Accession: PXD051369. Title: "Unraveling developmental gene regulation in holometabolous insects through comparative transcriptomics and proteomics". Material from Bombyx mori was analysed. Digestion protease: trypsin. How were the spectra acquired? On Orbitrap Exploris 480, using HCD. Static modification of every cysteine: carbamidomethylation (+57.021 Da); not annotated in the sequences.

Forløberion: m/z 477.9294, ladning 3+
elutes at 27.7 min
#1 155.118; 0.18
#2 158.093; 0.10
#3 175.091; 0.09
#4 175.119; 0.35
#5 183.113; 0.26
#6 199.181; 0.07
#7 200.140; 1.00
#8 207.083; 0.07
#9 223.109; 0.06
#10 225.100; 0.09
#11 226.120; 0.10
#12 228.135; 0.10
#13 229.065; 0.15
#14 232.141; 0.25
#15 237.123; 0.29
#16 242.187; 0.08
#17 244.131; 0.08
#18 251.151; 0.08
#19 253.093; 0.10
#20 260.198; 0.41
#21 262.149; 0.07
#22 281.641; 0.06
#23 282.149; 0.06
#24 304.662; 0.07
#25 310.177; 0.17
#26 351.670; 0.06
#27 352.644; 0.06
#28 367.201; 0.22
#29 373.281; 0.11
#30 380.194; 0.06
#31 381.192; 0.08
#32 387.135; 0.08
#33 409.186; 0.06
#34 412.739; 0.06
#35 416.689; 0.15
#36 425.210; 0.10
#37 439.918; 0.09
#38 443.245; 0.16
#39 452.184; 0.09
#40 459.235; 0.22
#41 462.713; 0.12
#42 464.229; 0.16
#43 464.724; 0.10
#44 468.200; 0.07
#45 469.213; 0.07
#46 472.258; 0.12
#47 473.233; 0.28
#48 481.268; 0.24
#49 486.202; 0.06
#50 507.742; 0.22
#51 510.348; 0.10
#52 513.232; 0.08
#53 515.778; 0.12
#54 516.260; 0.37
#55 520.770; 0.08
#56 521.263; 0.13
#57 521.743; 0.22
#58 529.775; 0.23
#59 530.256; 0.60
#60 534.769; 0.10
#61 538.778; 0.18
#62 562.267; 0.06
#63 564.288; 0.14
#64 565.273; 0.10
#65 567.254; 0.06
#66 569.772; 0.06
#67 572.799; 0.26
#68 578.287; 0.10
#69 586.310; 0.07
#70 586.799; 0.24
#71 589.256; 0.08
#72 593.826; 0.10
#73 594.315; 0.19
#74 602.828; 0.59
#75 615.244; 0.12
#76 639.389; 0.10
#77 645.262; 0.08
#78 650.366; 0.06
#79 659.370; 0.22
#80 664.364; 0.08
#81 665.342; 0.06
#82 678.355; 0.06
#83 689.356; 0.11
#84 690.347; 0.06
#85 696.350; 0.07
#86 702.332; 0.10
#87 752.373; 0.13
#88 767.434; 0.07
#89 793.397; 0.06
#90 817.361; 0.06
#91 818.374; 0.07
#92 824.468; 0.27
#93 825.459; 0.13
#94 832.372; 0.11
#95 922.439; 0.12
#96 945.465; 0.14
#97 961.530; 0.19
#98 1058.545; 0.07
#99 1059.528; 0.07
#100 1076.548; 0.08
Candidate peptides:
* NLKDHGQEHLIK	0.99
Modifications: none | Molecular formula: C62H102N20O19 | Calculated monoisotopic mass: 1430.7630 Da | Matched intensity: 47% | Bonds covered: 10 of 11 | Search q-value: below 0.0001 | Protein match: UDP-N-acetylglucosamine diphosphorylase (101746744, A0A089PRC4) | Location: 8-19 | Protein's organism: Bombyx mori | Residues the ladder does not order: I11-K12
Peak annotations:
m/z 200.140: a2
m/z 530.256: b9(2+)
m/z 602.828: y10(2+)
m/z 260.198: y2
m/z 824.468: y7
m/z 586.799: b10(2+)
m/z 481.268: y8(2+)
m/z 529.775: y9-18(2+)
m/z 659.370: y11(2+)
m/z 521.743: b9-17(2+)
m/z 594.315: y10-17(2+)
m/z 961.530: y8
m/z 538.778: y9(2+)
m/z 472.258: prec-17(3+)
m/z 922.439: b8
m/z 373.281: y3
m/z 228.135: b2
m/z 253.093: DH internal
m/z 639.389: y5
m/z 510.348: y4
m/z 578.287: b10-17(2+)
m/z 593.826: y10-18(2+)
m/z 225.100: DH-28 internal
m/z 439.918: y11(3+)
m/z 1076.548: y9
m/z 242.187: y2-18
m/z 381.192: KDH internal
m/z 251.151: HL internal
m/z 244.131: KD internal
m/z 1059.528: y9-17
m/z 304.662: b5(2+)
m/z 767.434: y6
m/z 1058.545: y9-18
m/z 380.194: EHL internal
m/z 412.739: y7(2+)
m/z 793.397: b7
m/z 650.366: y11-18(2+)
m/z 665.342: b6